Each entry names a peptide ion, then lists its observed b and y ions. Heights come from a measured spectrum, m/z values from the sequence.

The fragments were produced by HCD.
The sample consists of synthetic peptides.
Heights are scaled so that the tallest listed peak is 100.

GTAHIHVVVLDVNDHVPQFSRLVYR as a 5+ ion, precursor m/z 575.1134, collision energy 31
159.076:6 (b2+)
175.119:7 (y1+)
309.161:20 (b6++)
358.696:28 (b7++)
367.172:4 (b4+)
389.221:4 (y9+++)
408.230:23 (b8++)
457.764:11 (b9++)
467.930:6 (y11+++)
470.772:1 (y7++)
480.257:5 (b5+)
506.272:3 (y12+++)
514.306:4 (b10++)
534.801:1 (y8++)
536.615:5 (b15+++)
544.286:6 (y13+++)
550.335:3 (y4+)
569.637:3 (b16+++)
571.819:11 (b11++)
577.309:22 (y14+++)
583.327:100 (y9++)
615.652:20 (y15+++)
617.315:29 (b6+)
621.354:3 (b12++)
632.862:19 (y10++)
653.346:34 (y16+++)
678.375:2 (b13++)
686.369:29 (y17+++)
716.384:10 (b7+)
719.392:13 (y18+++)
735.889:4 (b14++)
752.415:2 (y19+++)
758.905:6 (y12++)
798.101:2 (y20+++)
815.452:5 (b8+)
815.926:12 (y13++)
865.460:4 (y14++)
914.521:4 (b9+)
922.974:8 (y15++)
979.516:7 (y16++)
1029.050:2 (y17++)
1078.584:2 (y18++)

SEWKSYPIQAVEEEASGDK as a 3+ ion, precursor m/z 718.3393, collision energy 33
147.113:28 (y1+)
217.082:37 (b2+)
319.161:16 (y3+)
403.161:13 (b3+)
406.193:35 (y4+)
439.706:32 (b7++)
477.230:42 (y5+)
496.248:9 (b8++)
531.256:9 (b4+)
560.277:11 (b9++)
595.796:9 (b10++)
606.273:31 (y6+)
618.288:11 (b5+)
735.316:49 (y7+)
781.352:59 (b6+)
864.358:100 (y8+)
946.439:8 (b17++)
963.427:56 (y9+)
991.488:38 (b8+)
1034.464:61 (y10+)
1119.547:7 (b9+)
1162.522:26 (y11+)
1190.584:11 (b10+)

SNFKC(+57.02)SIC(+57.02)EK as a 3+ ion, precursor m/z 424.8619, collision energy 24
147.113:9 (y1+)
202.082:27 (b2+)
218.597:3 (y3++)
319.142:1 (b5++)
349.151:2 (b3+)
398.670:4 (y6++)
436.186:76 (y3+)
462.717:24 (y7++)
477.246:1 (b4+)
536.252:100 (y8++)
549.270:21 (y4+)
593.273:35 (y9++)
636.302:21 (y5+)
724.308:9 (b6+)
796.333:40 (y6+)
924.428:3 (y7+)

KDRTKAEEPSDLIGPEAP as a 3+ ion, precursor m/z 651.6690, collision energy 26
116.071:89 (y1+)
187.108:22 (y2+)
244.129:4 (b2+)
413.203:6 (y4+)
629.307:11 (b11++)
685.849:29 (b12++)
742.391:95 (b13++)
770.902:77 (b14++)
819.428:4 (b15++)
855.439:5 (y16++)
883.950:77 (b16++)
919.468:100 (b17++)